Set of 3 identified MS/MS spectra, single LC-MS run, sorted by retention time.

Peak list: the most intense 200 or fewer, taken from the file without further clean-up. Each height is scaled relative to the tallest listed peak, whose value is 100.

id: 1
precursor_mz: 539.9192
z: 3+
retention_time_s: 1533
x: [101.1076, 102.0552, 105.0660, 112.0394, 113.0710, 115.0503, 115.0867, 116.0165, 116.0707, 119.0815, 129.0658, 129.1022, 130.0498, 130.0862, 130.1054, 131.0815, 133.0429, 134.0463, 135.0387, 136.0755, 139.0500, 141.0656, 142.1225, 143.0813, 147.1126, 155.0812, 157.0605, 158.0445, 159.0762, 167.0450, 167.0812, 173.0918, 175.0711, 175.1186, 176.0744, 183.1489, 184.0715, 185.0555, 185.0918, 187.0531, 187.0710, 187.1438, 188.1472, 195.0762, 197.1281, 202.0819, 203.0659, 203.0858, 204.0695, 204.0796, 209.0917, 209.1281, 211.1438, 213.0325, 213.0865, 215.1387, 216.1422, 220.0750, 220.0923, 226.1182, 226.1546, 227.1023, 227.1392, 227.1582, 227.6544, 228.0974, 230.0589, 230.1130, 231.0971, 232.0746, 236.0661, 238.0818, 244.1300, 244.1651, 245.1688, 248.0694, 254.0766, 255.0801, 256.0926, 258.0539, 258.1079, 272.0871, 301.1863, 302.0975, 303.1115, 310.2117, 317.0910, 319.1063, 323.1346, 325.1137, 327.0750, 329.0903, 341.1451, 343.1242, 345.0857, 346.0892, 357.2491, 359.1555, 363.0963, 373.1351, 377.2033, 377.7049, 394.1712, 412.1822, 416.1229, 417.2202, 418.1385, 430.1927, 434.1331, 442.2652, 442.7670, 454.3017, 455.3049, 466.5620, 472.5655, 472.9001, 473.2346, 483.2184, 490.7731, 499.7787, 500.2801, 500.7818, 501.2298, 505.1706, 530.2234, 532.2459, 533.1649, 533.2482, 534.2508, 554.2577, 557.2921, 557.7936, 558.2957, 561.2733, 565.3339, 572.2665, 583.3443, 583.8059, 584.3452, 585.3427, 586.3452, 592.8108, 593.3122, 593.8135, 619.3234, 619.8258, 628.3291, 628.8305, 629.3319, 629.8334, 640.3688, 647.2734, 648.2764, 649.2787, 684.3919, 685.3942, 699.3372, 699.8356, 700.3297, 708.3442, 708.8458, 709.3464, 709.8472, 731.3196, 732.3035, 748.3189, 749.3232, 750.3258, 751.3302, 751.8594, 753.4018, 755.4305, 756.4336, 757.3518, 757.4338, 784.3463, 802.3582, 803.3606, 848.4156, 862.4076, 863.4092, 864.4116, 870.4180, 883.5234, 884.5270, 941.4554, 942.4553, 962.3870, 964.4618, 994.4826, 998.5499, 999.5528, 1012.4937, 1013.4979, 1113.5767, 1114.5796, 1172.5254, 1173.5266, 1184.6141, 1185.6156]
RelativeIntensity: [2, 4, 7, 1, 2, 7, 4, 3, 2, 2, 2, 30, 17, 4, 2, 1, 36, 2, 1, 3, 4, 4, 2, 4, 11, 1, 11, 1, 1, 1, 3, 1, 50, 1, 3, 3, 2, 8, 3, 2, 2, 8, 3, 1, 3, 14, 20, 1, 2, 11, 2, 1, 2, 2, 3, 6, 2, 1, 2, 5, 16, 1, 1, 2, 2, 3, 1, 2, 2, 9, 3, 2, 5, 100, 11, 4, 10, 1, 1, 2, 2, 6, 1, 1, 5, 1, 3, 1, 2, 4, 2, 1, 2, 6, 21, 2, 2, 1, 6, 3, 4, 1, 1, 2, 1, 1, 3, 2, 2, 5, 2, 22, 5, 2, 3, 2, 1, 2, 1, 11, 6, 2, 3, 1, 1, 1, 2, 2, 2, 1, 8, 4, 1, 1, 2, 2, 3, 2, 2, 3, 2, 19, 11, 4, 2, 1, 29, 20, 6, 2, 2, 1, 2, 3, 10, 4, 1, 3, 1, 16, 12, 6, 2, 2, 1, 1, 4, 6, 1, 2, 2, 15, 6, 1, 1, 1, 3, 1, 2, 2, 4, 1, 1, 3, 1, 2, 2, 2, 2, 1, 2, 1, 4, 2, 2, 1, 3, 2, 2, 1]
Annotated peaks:
| m/z | ion |
|---|---|
| 101.1076 | imm K |
| 102.0552 | imm E |
| 115.0867 | internal-AA-CO |
| 129.1022 | y1-H2O |
| 130.0862 | y1-NH3 |
| 130.1054 | y1-H2O isotope |
| 133.0429 | imm C(cam) |
| 134.0463 | imm C(cam) isotope |
| 143.0813 | internal-AA |
| 147.1126 | y1 |
| 155.0812 | internal-AT-H2O |
| 159.0762 | internal-AD-CO |
| 173.0918 | internal-AT |
| 175.0711 | a2 |
| 176.0744 | a2 isotope |
| 183.1489 | internal-PL-CO |
| 185.0555 | b2-H2O |
| 187.0710 | internal-AD |
| 203.0659 | b2 |
| 204.0695 | b2 isotope |
| 204.0796 | internal-C[+57.0215]A-CO |
| 209.0917 | internal-EP-H2O |
| 211.1438 | internal-PL |
| 213.0865 | internal-TE-H2O |
| 220.0750 | internal-SC[+57.0215]-CO |
| 226.1546 | y2-H2O |
| 227.1023 | internal-EP |
| 227.1392 | y2-NH3 |
| 227.1582 | y2-H2O isotope |
| 227.6544 | y4++ |
| 230.0589 | internal-SC[+57.0215]-H2O |
| 231.0971 | internal-TE |
| 232.0746 | internal-C[+57.0215]A |
| 244.1300 | internal-DK |
| 244.1651 | y2 |
| 245.1688 | y2 isotope |
| 248.0694 | internal-SC[+57.0215] |
| 258.1079 | internal-AAD |
| 301.1863 | internal-KAT |
| 302.0975 | internal-ADD |
| 303.1115 | internal-C[+57.0215]AA |
| 319.1063 | internal-SC[+57.0215]A |
| 345.0857 | b3-H2O |
| 346.0892 | b3-H2O isotope |
| 357.2491 | y3 |
| 359.1555 | internal-DDK |
| 363.0963 | b3 |
| 373.1351 | internal-AADD |
| 416.1229 | b4-H2O |
| 418.1385 | internal-C[+57.0215]AAD |
| 430.1927 | internal-ADDK |
| 434.1331 | b4 |
| 442.2652 | y8++ |
| 442.7670 | y8++ isotope |
| 454.3017 | y4 |
| 455.3049 | y4 isotope |
| 472.5655 | y13+++ |
| 472.9001 | y13+++ isotope |
| 473.2346 | y13+++ 2nd isotope |
| 490.7731 | y9-H2O++ |
| 499.7787 | y9++ |
| 500.2801 | y9++ isotope |
| 500.7818 | y9++ 2nd isotope |
| 505.1706 | b5 |
| 557.2921 | y10++ |
| 557.7936 | y10++ isotope |
| 558.2957 | y10++ 2nd isotope |
| 565.3339 | y5-H2O |
| 583.3443 | y5 |
| 583.8059 | y11-H2O++ |
| 584.3452 | y5 isotope |
| 592.8108 | y11++ |
| 593.3122 | y11++ isotope |
| 593.8135 | y11++ 2nd isotope |
| 619.3234 | y12-H2O++ |
| 619.8258 | y12-H2O++ isotope |
| 628.3291 | y12++ |
| 628.8305 | y12++ isotope |
| 629.3319 | y12++ 2nd isotope |
| 629.8334 | y12++ 3rd isotope |
| 684.3919 | y6 |
| 685.3942 | y6 isotope |
| 699.3372 | y13-H2O++ |
| 699.8356 | y13-NH3++ |
| 708.3442 | y13++ |
| 708.8458 | y13++ isotope |
| 709.3464 | y13++ 2nd isotope |
| 709.8472 | y13++ 3rd isotope |
| 751.8594 | y14++ |
| 755.4305 | y7 |
| 756.4336 | y7 isotope |
| 757.4338 | y7 2nd isotope |
| 883.5234 | y8 |
| 884.5270 | y8 isotope |
| 998.5499 | y9 |
| 999.5528 | y9 isotope |
| 1113.5767 | y10 |
| 1114.5796 | y10 isotope |
| 1184.6141 | y11 |
| 1185.6156 | y11 isotope |
Call: N[+0.9840]SC[+57.0215]AADDKATEPLPK - high

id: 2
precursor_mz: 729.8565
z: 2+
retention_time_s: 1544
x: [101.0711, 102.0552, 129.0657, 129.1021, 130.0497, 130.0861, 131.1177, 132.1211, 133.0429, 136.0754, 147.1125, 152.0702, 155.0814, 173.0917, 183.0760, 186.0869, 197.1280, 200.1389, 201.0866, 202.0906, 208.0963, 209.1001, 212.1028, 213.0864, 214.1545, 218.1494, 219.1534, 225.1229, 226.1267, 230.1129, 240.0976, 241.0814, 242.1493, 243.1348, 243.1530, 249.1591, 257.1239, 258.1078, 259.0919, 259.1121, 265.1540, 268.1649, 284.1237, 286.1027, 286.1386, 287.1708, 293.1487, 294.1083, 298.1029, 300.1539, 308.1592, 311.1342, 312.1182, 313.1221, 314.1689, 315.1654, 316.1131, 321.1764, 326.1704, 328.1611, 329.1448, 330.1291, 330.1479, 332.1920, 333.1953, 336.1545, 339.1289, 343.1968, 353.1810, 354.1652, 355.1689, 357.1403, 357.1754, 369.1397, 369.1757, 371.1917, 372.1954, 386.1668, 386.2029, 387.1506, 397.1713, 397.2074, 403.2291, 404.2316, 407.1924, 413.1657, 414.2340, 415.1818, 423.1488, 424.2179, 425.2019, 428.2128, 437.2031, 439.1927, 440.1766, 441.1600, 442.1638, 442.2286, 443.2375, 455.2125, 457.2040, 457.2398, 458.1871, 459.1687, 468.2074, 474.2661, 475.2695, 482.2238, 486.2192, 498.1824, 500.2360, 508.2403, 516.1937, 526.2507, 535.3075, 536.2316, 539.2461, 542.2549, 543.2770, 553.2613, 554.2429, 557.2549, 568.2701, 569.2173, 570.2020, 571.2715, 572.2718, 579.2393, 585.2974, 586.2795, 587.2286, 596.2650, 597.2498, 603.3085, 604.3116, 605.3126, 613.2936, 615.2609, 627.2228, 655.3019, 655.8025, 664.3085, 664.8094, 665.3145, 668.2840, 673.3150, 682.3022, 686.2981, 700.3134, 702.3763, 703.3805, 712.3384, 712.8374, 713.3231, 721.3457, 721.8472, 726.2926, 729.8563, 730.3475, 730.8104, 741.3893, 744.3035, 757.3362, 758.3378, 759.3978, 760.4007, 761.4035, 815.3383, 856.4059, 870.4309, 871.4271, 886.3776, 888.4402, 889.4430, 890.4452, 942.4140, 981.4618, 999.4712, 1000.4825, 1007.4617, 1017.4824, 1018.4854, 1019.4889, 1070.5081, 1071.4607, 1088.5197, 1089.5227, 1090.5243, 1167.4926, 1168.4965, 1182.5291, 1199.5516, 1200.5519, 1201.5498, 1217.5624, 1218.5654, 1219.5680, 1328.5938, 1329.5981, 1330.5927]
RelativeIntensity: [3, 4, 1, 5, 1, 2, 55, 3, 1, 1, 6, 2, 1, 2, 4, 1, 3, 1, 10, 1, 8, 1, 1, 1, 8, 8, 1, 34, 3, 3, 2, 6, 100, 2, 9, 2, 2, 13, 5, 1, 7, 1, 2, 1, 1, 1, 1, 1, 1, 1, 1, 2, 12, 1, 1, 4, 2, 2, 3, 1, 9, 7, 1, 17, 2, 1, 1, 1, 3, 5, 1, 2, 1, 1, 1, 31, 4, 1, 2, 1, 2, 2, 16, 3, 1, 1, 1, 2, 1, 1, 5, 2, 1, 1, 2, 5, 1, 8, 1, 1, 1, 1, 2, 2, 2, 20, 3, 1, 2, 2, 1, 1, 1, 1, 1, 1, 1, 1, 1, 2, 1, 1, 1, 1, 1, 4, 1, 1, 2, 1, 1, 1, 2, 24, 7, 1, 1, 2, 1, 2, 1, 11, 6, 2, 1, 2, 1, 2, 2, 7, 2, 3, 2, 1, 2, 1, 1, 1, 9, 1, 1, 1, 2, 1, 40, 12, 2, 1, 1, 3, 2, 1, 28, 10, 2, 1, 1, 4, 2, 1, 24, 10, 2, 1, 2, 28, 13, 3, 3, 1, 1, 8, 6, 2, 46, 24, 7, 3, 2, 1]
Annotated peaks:
| m/z | ion |
|---|---|
| 101.0711 | imm Q |
| 102.0552 | imm E |
| 129.1021 | y1-H2O |
| 130.0861 | y1-NH3 |
| 147.1125 | y1 |
| 173.0917 | internal-EA-CO |
| 183.0760 | internal-EA-H2O |
| 186.0869 | internal-AN |
| 200.1389 | y2-H2O |
| 201.0866 | internal-EA |
| 202.0906 | internal-EA isotope |
| 214.1545 | a2 |
| 218.1494 | y2 |
| 219.1534 | y2 isotope |
| 225.1229 | b2-NH3 |
| 226.1267 | b2-NH3 isotope |
| 230.1129 | internal-QE-CO |
| 240.0976 | internal-QE-H2O |
| 241.0814 | internal-EE-H2O |
| 242.1493 | b2 |
| 243.1530 | b2 isotope |
| 257.1239 | internal-AAN |
| 258.1078 | internal-QE |
| 259.0919 | internal-EE |
| 259.1121 | internal-QE isotope |
| 286.1386 | internal-EGV |
| 298.1029 | internal-EEG-H2O |
| 300.1539 | internal-VEA |
| 311.1342 | internal-QEA-H2O |
| 312.1182 | internal-EAE-H2O |
| 313.1221 | internal-EAE-H2O isotope |
| 315.1654 | y3-NH3 |
| 316.1131 | internal-EEG |
| 328.1611 | internal-AANA |
| 329.1448 | internal-QEA |
| 330.1291 | internal-EAE |
| 330.1479 | internal-QEA isotope |
| 332.1920 | y3 |
| 333.1953 | y3 isotope |
| 343.1968 | a3 |
| 353.1810 | b3-H2O |
| 354.1652 | b3-NH3 |
| 355.1689 | b3-NH3 isotope |
| 357.1754 | internal-GVEA |
| 371.1917 | b3 |
| 372.1954 | b3 isotope |
| 386.1668 | internal-EAAN |
| 386.2029 | y4-NH3 |
| 387.1506 | internal-AEEG |
| 403.2291 | y4 |
| 404.2316 | y4 isotope |
| 414.2340 | a4 |
| 415.1818 | internal-EEGV |
| 424.2179 | b4-H2O |
| 425.2019 | b4-NH3 |
| 442.2286 | b4 |
| 457.2398 | y5-NH3 |
| 458.1871 | internal-QEAE |
| 459.1687 | internal-EAEE |
| 474.2661 | y5 |
| 475.2695 | y5 isotope |
| 500.2360 | y10-H2O++ |
| 543.2770 | a5 |
| 553.2613 | b5-H2O |
| 554.2429 | b5-NH3 |
| 571.2715 | b5 |
| 572.2718 | b5 isotope |
| 585.2974 | y6-H2O |
| 586.2795 | y6-NH3 |
| 603.3085 | y6 |
| 604.3116 | y6 isotope |
| 605.3126 | y6 2nd isotope |
| 664.3085 | y13-H2O++ |
| 664.8094 | y13-H2O++ isotope |
| 665.3145 | y13-H2O++ 2nd isotope |
| 673.3150 | y13++ |
| 682.3022 | b6-H2O |
| 700.3134 | b6 |
| 702.3763 | y7 |
| 703.3805 | y7 isotope |
| 721.3457 | p-NH3++ |
| 721.8472 | p-NH3++ isotope |
| 729.8563 | p++ |
| 741.3893 | y8-H2O |
| 757.3362 | b7 |
| 758.3378 | b7 isotope |
| 759.3978 | y8 |
| 760.4007 | y8 isotope |
| 761.4035 | y8 2nd isotope |
| 856.4059 | b8 |
| 870.4309 | y9-H2O |
| 871.4271 | y9-H2O isotope |
| 888.4402 | y9 |
| 889.4430 | y9 isotope |
| 890.4452 | y9 2nd isotope |
| 999.4712 | y10-H2O |
| 1000.4825 | y10-H2O isotope |
| 1017.4824 | y10 |
| 1018.4854 | y10 isotope |
| 1019.4889 | y10 2nd isotope |
| 1070.5081 | y11-H2O |
| 1088.5197 | y11 |
| 1089.5227 | y11 isotope |
| 1090.5243 | y11 2nd isotope |
| 1199.5516 | y12-H2O |
| 1200.5519 | y12-H2O isotope |
| 1201.5498 | y12-H2O 2nd isotope |
| 1217.5624 | y12 |
| 1218.5654 | y12 isotope |
| 1219.5680 | y12 2nd isotope |
| 1328.5938 | y13-NH3 |
| 1329.5981 | y13-NH3 isotope |
| 1330.5927 | y13-NH3 2nd isotope |
Call: LQEAEEGVEAANAK - high

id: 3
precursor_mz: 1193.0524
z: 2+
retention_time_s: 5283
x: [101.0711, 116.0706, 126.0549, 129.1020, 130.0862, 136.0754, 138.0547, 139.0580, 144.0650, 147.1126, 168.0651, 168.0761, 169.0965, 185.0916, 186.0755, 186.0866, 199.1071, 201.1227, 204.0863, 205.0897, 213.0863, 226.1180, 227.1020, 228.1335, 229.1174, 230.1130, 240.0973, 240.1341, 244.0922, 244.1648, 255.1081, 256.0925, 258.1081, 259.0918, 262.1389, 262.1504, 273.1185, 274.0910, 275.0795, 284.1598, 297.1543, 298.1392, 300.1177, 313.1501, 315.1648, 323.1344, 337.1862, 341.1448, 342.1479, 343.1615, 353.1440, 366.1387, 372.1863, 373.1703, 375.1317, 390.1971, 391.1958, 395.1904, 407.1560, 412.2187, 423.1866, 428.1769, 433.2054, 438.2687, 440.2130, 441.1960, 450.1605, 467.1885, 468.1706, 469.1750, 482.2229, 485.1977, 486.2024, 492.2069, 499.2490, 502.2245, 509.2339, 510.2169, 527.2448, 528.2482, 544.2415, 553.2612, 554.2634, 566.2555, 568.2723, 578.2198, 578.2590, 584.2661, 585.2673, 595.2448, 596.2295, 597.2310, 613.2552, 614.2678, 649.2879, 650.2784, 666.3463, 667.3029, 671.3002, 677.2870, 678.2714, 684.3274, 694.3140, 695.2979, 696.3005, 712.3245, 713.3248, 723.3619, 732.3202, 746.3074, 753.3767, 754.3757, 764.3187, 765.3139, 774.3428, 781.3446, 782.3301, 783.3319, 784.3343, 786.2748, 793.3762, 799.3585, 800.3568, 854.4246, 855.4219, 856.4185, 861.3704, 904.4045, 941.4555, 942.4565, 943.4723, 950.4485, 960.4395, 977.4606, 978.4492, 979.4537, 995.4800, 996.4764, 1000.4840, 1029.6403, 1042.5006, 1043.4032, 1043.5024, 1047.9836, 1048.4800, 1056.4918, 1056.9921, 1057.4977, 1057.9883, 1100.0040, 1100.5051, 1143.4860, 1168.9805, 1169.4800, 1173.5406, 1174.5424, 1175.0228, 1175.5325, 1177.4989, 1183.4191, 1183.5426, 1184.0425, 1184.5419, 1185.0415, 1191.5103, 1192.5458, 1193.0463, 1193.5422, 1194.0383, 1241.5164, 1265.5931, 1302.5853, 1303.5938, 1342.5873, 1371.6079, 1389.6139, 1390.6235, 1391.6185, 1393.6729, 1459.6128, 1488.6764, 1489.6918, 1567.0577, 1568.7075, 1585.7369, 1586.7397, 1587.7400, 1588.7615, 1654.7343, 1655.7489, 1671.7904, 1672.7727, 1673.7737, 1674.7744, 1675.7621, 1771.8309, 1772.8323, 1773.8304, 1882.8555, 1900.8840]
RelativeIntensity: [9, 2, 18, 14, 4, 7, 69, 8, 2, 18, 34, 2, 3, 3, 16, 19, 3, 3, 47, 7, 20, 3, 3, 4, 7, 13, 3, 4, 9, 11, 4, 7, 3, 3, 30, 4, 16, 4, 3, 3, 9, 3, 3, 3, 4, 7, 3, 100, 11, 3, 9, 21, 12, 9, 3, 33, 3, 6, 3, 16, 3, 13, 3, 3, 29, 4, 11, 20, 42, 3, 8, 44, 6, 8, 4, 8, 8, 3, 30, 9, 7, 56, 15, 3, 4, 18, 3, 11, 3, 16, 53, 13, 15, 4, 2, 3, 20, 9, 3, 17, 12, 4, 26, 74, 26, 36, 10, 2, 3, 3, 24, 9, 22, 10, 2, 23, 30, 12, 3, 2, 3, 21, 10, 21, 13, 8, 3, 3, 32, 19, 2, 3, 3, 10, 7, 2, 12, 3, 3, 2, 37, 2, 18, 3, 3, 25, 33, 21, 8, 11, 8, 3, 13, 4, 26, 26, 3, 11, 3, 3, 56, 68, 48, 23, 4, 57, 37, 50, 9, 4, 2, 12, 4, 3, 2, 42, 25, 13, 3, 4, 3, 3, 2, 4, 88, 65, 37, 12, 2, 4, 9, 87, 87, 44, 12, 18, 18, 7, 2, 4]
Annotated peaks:
| m/z | ion |
|---|---|
| 101.0711 | a1 |
| 129.1020 | y1-H2O |
| 130.0862 | y1-NH3 |
| 136.0754 | imm Y |
| 147.1126 | y1 |
| 168.0761 | b2-H2O |
| 185.0916 | internal-SP |
| 186.0866 | b2 |
| 201.1227 | internal-SL |
| 213.0863 | internal-PD |
| 228.1335 | internal-QV |
| 244.0922 | internal-DQ |
| 255.1081 | b3-H2O |
| 256.0925 | b3-NH3 |
| 262.1389 | y2 |
| 273.1185 | b3 |
| 284.1598 | internal-VSP |
| 297.1543 | internal-QVS-H2O |
| 300.1177 | internal-SPD |
| 315.1648 | internal-QVS |
| 341.1448 | internal-PDQ |
| 342.1479 | internal-PDQ isotope |
| 343.1615 | internal-DQV |
| 353.1440 | b4-NH3 |
| 372.1863 | y3-H2O |
| 373.1703 | y3-NH3 |
| 390.1971 | y3 |
| 407.1560 | internal-YQD |
| 412.2187 | internal-QVSP |
| 428.1769 | internal-SPDQ |
| 440.2130 | internal-PDQV |
| 467.1885 | b5-H2O |
| 468.1706 | b5-NH3 |
| 469.1750 | b5-NH3 isotope |
| 485.1977 | b5 |
| 486.2024 | b5 isotope |
| 527.2448 | internal-PDQVS |
| 528.2482 | internal-PDQVS isotope |
| 544.2415 | internal-PVSEM |
| 553.2612 | y4 |
| 554.2634 | y4 isotope |
| 595.2448 | b6-H2O |
| 596.2295 | b6-NH3 |
| 597.2310 | b6-NH3 isotope |
| 613.2552 | b6 |
| 666.3463 | y5 |
| 684.3274 | a7 |
| 694.3140 | b7-H2O |
| 695.2979 | b7-NH3 |
| 696.3005 | b7-NH3 isotope |
| 712.3245 | b7 |
| 713.3248 | b7 isotope |
| 753.3767 | y6 |
| 754.3757 | y6 isotope |
| 781.3446 | b8-H2O |
| 782.3301 | b8-NH3 |
| 783.3319 | b8-NH3 isotope |
| 784.3343 | b8-NH3 2nd isotope |
| 793.3762 | y14++ |
| 799.3585 | b8 |
| 800.3568 | b8 isotope |
| 854.4246 | y7 |
| 855.4219 | y7 isotope |
| 856.4185 | y7 2nd isotope |
| 941.4555 | y8 |
| 942.4565 | y8 isotope |
| 950.4485 | y17++ |
| 977.4606 | b10-H2O |
| 978.4492 | b10-NH3 |
| 979.4537 | b10-NH3 isotope |
| 995.4800 | b10 |
| 996.4764 | b10 isotope |
| 1042.5006 | y9 |
| 1043.5024 | y9 isotope |
| 1047.9836 | y19-NH3++ |
| 1048.4800 | y19-NH3++ isotope |
| 1056.4918 | y19++ |
| 1056.9921 | y19++ isotope |
| 1057.4977 | y19++ 2nd isotope |
| 1100.0040 | y20++ |
| 1100.5051 | y20++ isotope |
| 1173.5406 | y10 |
| 1174.5424 | y10 isotope |
| 1183.5426 | p-H2O++ |
| 1184.0425 | p-H2O++ isotope |
| 1184.5419 | p-H2O++ 2nd isotope |
| 1185.0415 | p-H2O++ 3rd isotope |
| 1192.5458 | p++ |
| 1193.0463 | p++ isotope |
| 1193.5422 | p++ 2nd isotope |
| 1194.0383 | p++ 3rd isotope |
| 1302.5853 | y11 |
| 1303.5938 | y11 isotope |
| 1342.5873 | b13 |
| 1371.6079 | y12-H2O |
| 1389.6139 | y12 |
| 1390.6235 | y12 isotope |
| 1391.6185 | y12 2nd isotope |
| 1488.6764 | y13 |
| 1489.6918 | y13 isotope |
| 1568.7075 | y14-NH3 |
| 1585.7369 | y14 |
| 1586.7397 | y14 isotope |
| 1587.7400 | y14 2nd isotope |
| 1655.7489 | y15-NH3 |
| 1672.7727 | y15 |
| 1673.7737 | y15 isotope |
| 1674.7744 | y15 2nd isotope |
| 1771.8309 | y16 |
| 1772.8323 | y16 isotope |
| 1773.8304 | y16 2nd isotope |
| 1882.8555 | y17-NH3 |
Call: QGSPDQVSPVSEMTSTSLYQDK as its M+1 isotope - fairly high

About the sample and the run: Species sampled: Homo sapiens. The sample: method: strong cation exchange fractionation; extract: strong cation exchange peptide fraction; fraction: SCX fraction 2. Digestion: trypsin. Precursors were fragmented using HCD.